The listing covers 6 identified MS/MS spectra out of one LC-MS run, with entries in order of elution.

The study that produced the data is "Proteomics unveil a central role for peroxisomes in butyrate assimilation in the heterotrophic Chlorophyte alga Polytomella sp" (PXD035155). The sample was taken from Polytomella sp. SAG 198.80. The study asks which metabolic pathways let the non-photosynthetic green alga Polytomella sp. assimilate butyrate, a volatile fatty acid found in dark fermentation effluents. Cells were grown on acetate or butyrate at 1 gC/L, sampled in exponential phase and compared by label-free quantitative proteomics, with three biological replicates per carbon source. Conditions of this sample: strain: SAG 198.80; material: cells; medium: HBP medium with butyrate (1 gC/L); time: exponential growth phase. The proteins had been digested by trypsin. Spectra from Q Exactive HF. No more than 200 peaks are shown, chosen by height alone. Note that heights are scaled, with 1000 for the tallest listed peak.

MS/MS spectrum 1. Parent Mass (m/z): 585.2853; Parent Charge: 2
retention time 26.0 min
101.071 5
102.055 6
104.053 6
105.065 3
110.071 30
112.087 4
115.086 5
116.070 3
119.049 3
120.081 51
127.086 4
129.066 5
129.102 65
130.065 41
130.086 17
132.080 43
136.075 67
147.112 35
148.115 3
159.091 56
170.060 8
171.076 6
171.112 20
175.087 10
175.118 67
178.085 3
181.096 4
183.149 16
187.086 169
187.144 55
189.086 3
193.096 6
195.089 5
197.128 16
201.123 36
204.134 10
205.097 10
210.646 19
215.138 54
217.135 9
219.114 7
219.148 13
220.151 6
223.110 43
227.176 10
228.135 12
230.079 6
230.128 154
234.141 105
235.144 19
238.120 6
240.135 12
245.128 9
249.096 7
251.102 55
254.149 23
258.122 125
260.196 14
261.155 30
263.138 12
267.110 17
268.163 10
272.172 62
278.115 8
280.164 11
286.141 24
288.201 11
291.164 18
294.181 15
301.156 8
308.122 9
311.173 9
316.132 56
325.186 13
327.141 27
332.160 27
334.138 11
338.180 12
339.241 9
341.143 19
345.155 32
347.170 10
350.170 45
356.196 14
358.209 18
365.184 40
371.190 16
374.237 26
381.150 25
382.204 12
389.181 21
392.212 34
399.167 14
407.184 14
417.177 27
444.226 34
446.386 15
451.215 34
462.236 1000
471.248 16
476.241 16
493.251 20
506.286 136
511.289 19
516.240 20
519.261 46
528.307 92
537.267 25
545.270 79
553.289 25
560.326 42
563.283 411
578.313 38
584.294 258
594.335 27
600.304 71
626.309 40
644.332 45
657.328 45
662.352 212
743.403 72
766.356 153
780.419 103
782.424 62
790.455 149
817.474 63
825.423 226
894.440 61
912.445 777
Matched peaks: y4 at 462.236; y8 at 912.445; y5 at 563.283; y6 at 662.352; a2 at 230.128; b2 at 258.122; y2 at 234.141; y5-H2O at 545.270; Imm-Y at 136.075; y1-H2O at 129.102; y8-H2O at 894.440; internal-PMS at 316.132; Imm-W at 159.091; internal-SY at 251.102; internal-SYV at 350.170; y3 at 365.184; internal-VT at 201.123; y1 at 147.112; internal-SYVT at 451.215; y4-H2O at 444.226; b3 at 345.155; internal-TPMS at 417.177; b3-H2O at 327.141; internal-SYV-H2O at 332.160; internal-YV-CO at 235.144; y1-NH3 at 130.086; internal-YV at 263.138; y3-H2O at 347.170; Imm-M at 104.053; y1 isotope at 148.115
Shortlist:
1) AWSYVTPMSK 99%
Bond coverage: 8 of 9
Source protein: Attractin/MKLN-like beta-propeller domain-containing protein (PPAR00522_LOCUS9740, A0A7S0UVS6)
Residues the ladder does not order: A1-W2

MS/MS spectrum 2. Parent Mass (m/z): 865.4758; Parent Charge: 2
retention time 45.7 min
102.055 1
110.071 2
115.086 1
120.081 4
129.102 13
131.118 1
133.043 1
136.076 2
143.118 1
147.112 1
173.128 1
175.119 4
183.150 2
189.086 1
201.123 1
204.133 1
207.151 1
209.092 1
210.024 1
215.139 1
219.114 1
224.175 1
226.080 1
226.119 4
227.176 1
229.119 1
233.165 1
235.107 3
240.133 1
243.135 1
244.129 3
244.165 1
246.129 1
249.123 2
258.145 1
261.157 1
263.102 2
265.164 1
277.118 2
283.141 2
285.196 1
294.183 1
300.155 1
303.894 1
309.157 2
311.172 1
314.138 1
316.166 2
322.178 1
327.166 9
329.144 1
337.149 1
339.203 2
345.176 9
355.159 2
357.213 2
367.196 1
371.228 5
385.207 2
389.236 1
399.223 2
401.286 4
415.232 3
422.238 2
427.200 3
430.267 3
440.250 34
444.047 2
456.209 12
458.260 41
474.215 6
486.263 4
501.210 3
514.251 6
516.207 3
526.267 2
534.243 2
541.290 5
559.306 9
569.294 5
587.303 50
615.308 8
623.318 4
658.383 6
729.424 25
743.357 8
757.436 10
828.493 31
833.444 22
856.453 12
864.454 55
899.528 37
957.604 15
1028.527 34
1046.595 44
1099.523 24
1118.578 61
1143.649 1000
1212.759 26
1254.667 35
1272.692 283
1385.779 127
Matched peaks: y10 at 1143.649; y11 at 1272.692; y12 at 1385.779; b5 at 587.303; y9 at 1046.595; b4 at 458.260; y8 at 899.528; b4-H2O at 440.250; y7 at 828.493; y6 at 729.424; y13++ at 757.436; b3 at 345.176; a5 at 559.306; b3-H2O at 327.166; y5 at 658.383; internal-KLE at 371.228; b5-H2O at 569.294; y3 at 401.286; y1 at 175.119; Imm-F at 120.081; internal-DK at 244.129; a4 at 430.267; internal-PFAV at 415.232; internal-PFA at 316.166; internal-DKL at 357.213; internal-LE at 243.135; internal-AQE at 329.144; internal-II at 227.176; internal-LE-CO at 215.139; a2 at 189.086; internal-FA at 219.114; Imm-E at 102.055
Shortlist:
1) TDKLEPFAVAQEIIR 99%
Bond coverage: 11 of 14
Source protein: 3-hydroxyacyl-CoA dehydrogenase (PPAR00522_LOCUS4198, A0A7S0UTE4)
Residues the ladder does not order: T1-D2, Q11-E12

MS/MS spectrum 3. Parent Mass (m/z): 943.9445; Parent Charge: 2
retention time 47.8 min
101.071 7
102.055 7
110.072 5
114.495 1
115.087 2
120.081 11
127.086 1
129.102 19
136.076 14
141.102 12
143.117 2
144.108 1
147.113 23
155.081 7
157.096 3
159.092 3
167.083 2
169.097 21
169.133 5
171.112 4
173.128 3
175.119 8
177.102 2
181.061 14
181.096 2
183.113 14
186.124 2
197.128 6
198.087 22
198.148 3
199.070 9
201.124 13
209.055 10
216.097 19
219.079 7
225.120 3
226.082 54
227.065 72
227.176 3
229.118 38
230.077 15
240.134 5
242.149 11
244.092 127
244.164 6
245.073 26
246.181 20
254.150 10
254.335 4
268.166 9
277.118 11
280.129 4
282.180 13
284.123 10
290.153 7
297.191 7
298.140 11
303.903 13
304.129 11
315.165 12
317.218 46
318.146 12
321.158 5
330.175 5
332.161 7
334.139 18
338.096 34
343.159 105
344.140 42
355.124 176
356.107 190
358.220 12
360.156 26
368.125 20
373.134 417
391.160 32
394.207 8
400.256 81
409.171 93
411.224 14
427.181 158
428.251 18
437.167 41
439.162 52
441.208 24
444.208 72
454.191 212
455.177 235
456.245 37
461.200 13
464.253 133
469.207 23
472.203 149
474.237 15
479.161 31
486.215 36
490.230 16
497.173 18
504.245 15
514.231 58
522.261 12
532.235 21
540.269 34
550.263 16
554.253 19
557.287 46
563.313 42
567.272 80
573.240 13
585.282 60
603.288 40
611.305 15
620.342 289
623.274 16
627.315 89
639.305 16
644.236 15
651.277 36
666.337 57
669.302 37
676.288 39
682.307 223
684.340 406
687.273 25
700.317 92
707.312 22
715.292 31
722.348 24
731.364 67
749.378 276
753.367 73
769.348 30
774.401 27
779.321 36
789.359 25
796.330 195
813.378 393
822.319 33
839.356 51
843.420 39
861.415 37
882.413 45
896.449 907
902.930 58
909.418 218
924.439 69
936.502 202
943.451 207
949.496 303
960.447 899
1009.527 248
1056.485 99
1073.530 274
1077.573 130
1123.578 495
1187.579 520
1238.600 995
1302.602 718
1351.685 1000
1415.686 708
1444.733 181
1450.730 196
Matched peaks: y12-CH4SO at 1351.685; y11-CH4SO at 1238.600; y8-CH4SO at 896.449; y8 at 960.447; y11 at 1302.602; y12 at 1415.686; y10 at 1187.579; y10-CH4SO at 1123.578; b3 at 373.134; y6 at 684.340; y7 at 813.378; y6-CH4SO at 620.342; y7-CH4SO at 749.378; y9 at 1073.530; y9-CH4SO at 1009.527; b4-NH3 at 455.177; b6-H2O at 682.307; b4-H2O at 454.191; b3-NH3 at 356.107; b3-H2O at 355.124; b4 at 472.203; y4 at 464.253; b2 at 244.092; internal-LDN at 343.159; b6 at 700.317; y5 at 627.315; y4-CH4SO at 400.256; b5-H2O at 567.272; a4 at 444.208; b2-NH3 at 227.065; b5 at 585.282; b2-H2O at 226.082; internal-GYM[Oxidation]A at 439.162; y3 at 317.218; internal-EV at 229.118; internal-LDNI at 456.245; y1 at 147.113; internal-GYM[Oxidation] at 368.125; y2 at 246.181; y1-H2O at 129.102; a2 at 216.097; internal-FEG at 334.139; internal-EGYM[Oxidation] at 497.173; internal-DNIF at 490.230; internal-NIFE at 504.245; internal-DN at 230.077; Imm-Y at 136.076; internal-EV-CO at 201.124; internal-M[Oxidation]AV at 318.146; internal-FE at 277.118; Imm-F at 120.081; Imm-E at 102.055; a1 at 101.071; internal-M[Oxidation]A at 219.079; internal-AV at 171.112; internal-AV-CO at 143.117
Shortlist:
1) QDEVLDNIFEGYM[Oxidation]AVK 99%
Bond coverage: 14 of 15
Source protein: Phosphate acetyltransferase (PPAR00522_LOCUS16379, A0A7S0VCB8)
Residues the ladder does not order: Q1-D2

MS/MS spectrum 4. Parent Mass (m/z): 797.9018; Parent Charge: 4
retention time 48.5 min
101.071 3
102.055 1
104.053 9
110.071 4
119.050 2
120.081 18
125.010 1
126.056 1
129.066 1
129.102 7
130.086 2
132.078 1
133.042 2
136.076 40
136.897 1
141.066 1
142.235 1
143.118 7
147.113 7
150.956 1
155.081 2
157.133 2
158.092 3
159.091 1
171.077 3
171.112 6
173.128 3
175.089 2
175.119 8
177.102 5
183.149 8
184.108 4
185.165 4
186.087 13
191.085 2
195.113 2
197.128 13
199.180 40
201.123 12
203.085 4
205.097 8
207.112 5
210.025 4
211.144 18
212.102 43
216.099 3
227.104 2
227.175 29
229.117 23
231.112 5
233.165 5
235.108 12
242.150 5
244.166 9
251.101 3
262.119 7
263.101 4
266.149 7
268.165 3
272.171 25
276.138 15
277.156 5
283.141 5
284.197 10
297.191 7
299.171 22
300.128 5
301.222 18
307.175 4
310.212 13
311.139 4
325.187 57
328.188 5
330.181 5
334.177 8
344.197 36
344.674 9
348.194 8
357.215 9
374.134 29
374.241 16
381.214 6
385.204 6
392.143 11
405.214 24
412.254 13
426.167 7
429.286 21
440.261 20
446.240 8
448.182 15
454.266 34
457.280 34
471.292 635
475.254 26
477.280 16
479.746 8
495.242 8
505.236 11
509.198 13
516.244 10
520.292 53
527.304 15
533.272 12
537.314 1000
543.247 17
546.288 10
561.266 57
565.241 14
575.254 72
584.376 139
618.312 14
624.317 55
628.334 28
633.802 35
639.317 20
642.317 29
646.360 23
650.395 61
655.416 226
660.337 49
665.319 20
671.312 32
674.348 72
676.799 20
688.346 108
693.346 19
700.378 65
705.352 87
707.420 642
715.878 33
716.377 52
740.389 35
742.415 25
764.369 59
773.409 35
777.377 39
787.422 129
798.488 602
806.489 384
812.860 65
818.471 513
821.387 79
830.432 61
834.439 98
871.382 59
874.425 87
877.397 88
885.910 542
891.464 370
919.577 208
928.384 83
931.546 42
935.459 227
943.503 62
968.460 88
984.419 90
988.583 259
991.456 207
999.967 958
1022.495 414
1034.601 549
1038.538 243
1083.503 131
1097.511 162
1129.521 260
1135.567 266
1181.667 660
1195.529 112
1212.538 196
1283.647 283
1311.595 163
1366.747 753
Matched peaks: b18++ at 999.967; y4 at 471.292; b16++ at 885.910; y7 at 818.471; y18-NH3++ at 1022.495; b21++ at 1129.521; y9 at 988.583; y6 at 655.416; b18-NH3++ at 991.456; y5 at 584.376; b7 at 787.422; b6 at 688.346; b16-NH3++ at 877.397; b15++ at 821.387; b5 at 575.254; b14++ at 764.369; internal-IPN at 325.187; b12-H2O++ at 624.317; y8 at 931.546; Imm-Y at 136.076; y4-NH3 at 454.266; b6-NH3 at 671.312; internal-AGLY at 405.214; internal-NAI at 299.171; Imm-F at 120.081; y3 at 374.241; b2 at 276.138; internal-AIV at 284.197; b6++ at 344.674; Imm-M at 104.053; y3-NH3 at 357.215; b9++ at 479.746; internal-GLY at 334.177; internal-LYA at 348.194; y1-H2O at 129.102; y1 at 147.113; b7-H2O++ at 385.204; internal-NNA at 300.128; internal-AGL at 242.150; Imm-H at 110.071; y1-NH3 at 130.086; Imm-E at 102.055
Shortlist:
1) M[Oxidation]KNNAIVGNIGHFDNEIDMAGLYAIPNIK 99%
Bond coverage: 17 of 28
Source protein: Adenosylhomocysteinase (PPAR00522_LOCUS1099, A0A7S0UR49)
Residues the ladder does not order: M1-K2, N3-A5, G8-N9, I10-D14, I17-D18, M19-A20, N27-I28

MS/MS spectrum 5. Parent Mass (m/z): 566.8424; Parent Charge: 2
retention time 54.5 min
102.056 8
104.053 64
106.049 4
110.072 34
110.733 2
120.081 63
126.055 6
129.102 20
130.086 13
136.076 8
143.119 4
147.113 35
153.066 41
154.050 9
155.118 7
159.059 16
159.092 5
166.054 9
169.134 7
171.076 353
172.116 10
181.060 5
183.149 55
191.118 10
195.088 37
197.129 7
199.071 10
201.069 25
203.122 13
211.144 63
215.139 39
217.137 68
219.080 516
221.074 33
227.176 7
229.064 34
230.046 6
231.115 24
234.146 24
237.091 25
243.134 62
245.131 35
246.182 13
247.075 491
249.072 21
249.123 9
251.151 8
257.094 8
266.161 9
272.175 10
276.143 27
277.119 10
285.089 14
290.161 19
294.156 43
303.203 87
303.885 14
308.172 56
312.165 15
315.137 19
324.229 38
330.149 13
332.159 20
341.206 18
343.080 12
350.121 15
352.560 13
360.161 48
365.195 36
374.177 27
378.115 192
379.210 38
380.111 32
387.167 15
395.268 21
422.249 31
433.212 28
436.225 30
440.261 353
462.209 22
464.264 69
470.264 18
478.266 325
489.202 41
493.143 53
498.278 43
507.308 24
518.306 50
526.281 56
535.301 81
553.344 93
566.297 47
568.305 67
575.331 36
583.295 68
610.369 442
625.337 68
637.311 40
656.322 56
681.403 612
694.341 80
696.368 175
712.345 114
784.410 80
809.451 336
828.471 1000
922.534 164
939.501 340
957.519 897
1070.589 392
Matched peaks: y7 at 809.451; y4 at 478.266; y6 at 696.368; y8 at 922.534; y5 at 625.337; b2 at 211.144; Imm-F at 120.081; a2 at 183.149; b3 at 324.229; y1 at 147.113; y2 at 234.146; y1-H2O at 129.102; y1-NH3 at 130.086
Shortlist:
1) LPLLAFPFSK 90%
Bond coverage: 7 of 9
Source protein: thiamine diphosphokinase (PPAR00522_LOCUS13791, A0A7S0YIY0)
Residues the ladder does not order: L1-P2, P7-F8

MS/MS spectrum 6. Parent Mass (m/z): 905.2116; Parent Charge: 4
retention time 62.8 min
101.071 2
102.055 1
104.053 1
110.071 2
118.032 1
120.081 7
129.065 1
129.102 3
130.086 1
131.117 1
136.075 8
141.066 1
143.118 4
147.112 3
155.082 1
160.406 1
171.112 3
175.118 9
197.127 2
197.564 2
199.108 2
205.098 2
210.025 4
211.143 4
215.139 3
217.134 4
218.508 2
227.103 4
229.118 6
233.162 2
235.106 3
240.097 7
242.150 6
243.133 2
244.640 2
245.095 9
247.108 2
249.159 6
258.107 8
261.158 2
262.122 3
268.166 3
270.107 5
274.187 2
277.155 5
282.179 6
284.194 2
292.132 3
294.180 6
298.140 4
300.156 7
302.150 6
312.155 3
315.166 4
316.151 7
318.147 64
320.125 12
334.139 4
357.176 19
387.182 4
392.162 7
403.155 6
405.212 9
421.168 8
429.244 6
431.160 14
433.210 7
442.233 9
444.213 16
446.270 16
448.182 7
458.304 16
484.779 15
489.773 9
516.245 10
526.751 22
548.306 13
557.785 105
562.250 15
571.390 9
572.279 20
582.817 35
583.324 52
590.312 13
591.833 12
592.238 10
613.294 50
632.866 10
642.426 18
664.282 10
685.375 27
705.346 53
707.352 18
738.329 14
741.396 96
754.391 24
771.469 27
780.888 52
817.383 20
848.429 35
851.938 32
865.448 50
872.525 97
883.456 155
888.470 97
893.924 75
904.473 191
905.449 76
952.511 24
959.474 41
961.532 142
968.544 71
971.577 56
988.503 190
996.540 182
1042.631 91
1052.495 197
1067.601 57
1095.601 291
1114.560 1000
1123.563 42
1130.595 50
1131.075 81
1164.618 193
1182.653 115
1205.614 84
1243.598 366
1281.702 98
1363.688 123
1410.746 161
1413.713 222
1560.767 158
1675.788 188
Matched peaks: y10 at 1114.560; y11 at 1243.598; b11 at 1095.601; y13 at 1413.713; b12-H2O at 1164.618; y15 at 1675.788; b10 at 996.540; b14 at 1410.746; y14 at 1560.767; b9 at 883.456; b12 at 1182.653; y10++ at 557.785; b13 at 1281.702; y8 at 888.470; y7 at 741.396; y16-NH3++ at 893.924; a10 at 968.544; y14++ at 780.888; y5 at 583.324; y11-H2O++ at 613.294; b9-H2O at 865.448; b12-H2O++ at 582.817; b6 at 572.279; internal-VEQ at 357.176; y13++ at 707.352; y4 at 446.270; b11++ at 548.306; b12++ at 591.833; internal-DFG at 320.125; internal-QYL at 405.212; b9++ at 442.233; y1 at 175.118; b10-H2O++ at 489.773; Imm-Y at 136.075; internal-EQ at 258.107; internal-EQY at 421.168; Imm-F at 120.081; internal-EQ-H2O at 240.097; internal-QDFG at 448.182; internal-GLE at 300.156; internal-LQ at 242.150; internal-VE at 229.118; internal-YL-CO at 249.159; y4-NH3 at 429.244; internal-EQY-H2O at 403.155; internal-YL at 277.155; internal-EP at 227.103; internal-PL at 211.143; internal-EFG at 334.139; internal-GL-CO at 143.118; internal-GL at 171.112; internal-LT at 215.139; internal-LT-H2O at 197.127; internal-EP-CO at 199.108; internal-LE at 243.133; Imm-Q at 101.071; Imm-H at 110.071; Imm-E at 102.055
Shortlist:
1) GESAARPLTIVSVEQYLQDFGLEPEFGTHSAIR 99%
Bond coverage: 17 of 32
Residues the ladder does not order: G1-R6, P7-T9, Q15-Q18, G21-L22, P24-E25, G27-T28, S30-I32